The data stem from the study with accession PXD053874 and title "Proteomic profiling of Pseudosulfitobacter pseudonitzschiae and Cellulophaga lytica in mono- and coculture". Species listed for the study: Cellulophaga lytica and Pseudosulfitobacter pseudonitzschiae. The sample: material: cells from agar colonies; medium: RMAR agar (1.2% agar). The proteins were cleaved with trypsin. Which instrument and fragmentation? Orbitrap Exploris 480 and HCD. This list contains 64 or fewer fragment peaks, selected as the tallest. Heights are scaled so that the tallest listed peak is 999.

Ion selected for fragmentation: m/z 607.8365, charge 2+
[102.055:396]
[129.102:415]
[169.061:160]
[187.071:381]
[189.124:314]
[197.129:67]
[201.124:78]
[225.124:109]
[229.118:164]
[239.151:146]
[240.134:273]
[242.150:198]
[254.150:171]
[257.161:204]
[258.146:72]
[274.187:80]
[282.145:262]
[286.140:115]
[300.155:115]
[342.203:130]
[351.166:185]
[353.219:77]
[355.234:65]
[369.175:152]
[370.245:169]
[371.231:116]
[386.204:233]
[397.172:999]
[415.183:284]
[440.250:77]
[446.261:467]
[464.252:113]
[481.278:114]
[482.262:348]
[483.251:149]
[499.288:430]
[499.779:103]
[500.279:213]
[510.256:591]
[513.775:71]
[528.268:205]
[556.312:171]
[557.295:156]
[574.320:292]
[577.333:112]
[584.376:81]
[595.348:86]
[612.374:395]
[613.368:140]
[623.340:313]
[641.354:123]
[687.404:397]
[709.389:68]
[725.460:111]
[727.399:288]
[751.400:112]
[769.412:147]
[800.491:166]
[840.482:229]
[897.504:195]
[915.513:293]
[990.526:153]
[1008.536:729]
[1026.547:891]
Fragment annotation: a1 (102.06), b2-H2O (169.06), b2 (187.07), y2 (189.12), internal-LD-CO (201.12), internal-LD (229.12), internal-KE-H2O (240.13), internal-LQ (242.15), internal-QK (257.16), internal-KE (258.15), b3-H2O (282.15), internal-GLD (286.14), b3 (300.16), internal-LDL (342.20), internal-KEI-H2O (353.22), internal-LLQ (355.23), internal-LQK (370.25), internal-KEI (371.23), internal-QKE (386.20), b4-H2O (397.17), b4 (415.18), b8-H2O 2+ (440.25), y4 (446.26), internal-LQKE (499.29), b5-H2O (510.26), b9 2+ (513.78), b5 (528.27), y5-H2O (556.31), y5-NH3 (557.30), y5 (574.32), b6-H2O (623.34), b6 (641.35), y6 (687.40), b7-H2O (751.40), b7 (769.41), y7 (800.49), b8 (897.50), y8 (915.51), b9-H2O (1008.54), b9 (1026.55)
Interpretation: EGLDLLQKEIG (0.99)
Modifications: none | Theoretical neutral mass: 1213.6554 Da | Share of listed intensity explained: 73% | Backbone bonds with an ion: 8 of 10 | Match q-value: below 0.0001 | Protein's organism: Cellulophaga lytica